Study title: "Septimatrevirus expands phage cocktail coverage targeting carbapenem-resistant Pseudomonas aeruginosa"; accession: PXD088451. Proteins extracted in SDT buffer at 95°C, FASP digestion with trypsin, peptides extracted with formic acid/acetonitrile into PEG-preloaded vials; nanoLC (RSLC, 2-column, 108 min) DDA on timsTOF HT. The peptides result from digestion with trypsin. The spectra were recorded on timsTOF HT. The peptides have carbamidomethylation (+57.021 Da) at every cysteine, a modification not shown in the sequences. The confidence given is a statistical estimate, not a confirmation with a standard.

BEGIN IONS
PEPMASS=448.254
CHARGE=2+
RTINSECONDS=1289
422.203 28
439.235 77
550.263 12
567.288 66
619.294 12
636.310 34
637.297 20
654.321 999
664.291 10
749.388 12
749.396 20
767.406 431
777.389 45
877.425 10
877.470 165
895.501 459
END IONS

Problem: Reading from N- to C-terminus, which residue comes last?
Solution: R = arginine.

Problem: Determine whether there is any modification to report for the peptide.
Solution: No modification to report.

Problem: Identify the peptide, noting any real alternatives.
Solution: KISQYTR (almost certain, 99%)

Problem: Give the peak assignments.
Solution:
439.235: y3
567.288: y4
654.321: y5
767.406: y6
422.203: y3-NH3
550.263: y4-NH3
636.310: y5-H2O
637.297: y5-NH3
749.396: y6-H2O
895.501: prec

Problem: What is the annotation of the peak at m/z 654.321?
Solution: Assignment for m/z 654.321: y5, i.e. the last 5 residues (SQYTR), charge 1+.

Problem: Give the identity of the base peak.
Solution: m/z 654.321, ion y5, the last 5 residues (SQYTR), charge 1+.